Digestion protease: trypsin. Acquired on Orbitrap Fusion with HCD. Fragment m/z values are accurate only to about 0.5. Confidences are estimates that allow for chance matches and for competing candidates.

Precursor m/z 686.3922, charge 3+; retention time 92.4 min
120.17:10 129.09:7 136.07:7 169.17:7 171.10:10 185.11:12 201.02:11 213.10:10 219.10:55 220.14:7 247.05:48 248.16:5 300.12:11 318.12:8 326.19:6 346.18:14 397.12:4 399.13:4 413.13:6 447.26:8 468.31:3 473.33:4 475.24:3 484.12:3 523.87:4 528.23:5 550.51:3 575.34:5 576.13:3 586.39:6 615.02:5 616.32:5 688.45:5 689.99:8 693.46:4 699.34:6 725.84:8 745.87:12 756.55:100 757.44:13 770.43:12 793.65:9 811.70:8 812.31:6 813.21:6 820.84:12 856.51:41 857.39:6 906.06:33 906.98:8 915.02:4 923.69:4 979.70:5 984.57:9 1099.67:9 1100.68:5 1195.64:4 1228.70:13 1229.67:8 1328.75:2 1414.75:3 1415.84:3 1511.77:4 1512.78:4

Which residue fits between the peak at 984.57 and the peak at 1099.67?
Peak-to-peak difference 115.10; matches aspartate (D), residue mass 115.03.

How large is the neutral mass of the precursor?
Applying (m/z − 1.00728) × 3 yields 2056.155 Da.

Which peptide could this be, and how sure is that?
- VFVAEPSVEDTIAILRGLK: 99%

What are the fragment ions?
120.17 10 imm. F
129.09 7 y1-H2O
136.07 7 unassigned
169.17 7 unassigned
171.10 10 unassigned
185.11 12 unassigned
201.02 11 unassigned
213.10 10 unassigned
219.10 55 a2
220.14 7 unassigned
247.05 48 b2
248.16 5 unassigned
300.12 11 y3-NH3
318.12 8 a3
326.19 6 unassigned
346.18 14 b3
397.12 4 unassigned
399.13 4 b4-H2O
413.13 6 unassigned
447.26 8 unassigned
468.31 3 unassigned
473.33 4 y4
475.24 3 unassigned
484.12 3 unassigned
523.87 4 unassigned
528.23 5 unassigned
550.51 3 y10++
575.34 5 unassigned
576.13 3 unassigned
586.39 6 y5
615.02 5 y11++
616.32 5 unassigned
688.45 5 unassigned
689.99 8 unassigned
693.46 4 unassigned
699.34 6 unassigned
725.84 8 unassigned
745.87 12 unassigned
756.55 100 y14++
757.44 13 unassigned
770.43 12 y7
793.65 9 unassigned
811.70 8 unassigned
812.31 6 unassigned
813.21 6 unassigned
820.84 12 y15++
856.51 41 y16++
857.39 6 unassigned
906.06 33 y17++
906.98 8 unassigned
915.02 4 unassigned
923.69 4 unassigned
979.70 5 y18++
984.57 9 y9
1099.67 9 y10
1100.68 5 y10 iso1
1195.64 4 unassigned
1228.70 13 y11
1229.67 8 y11 iso1
1328.75 2 unassigned
1414.75 3 y13
1415.84 3 y13 iso1
1511.77 4 y14
1512.78 4 y14 iso1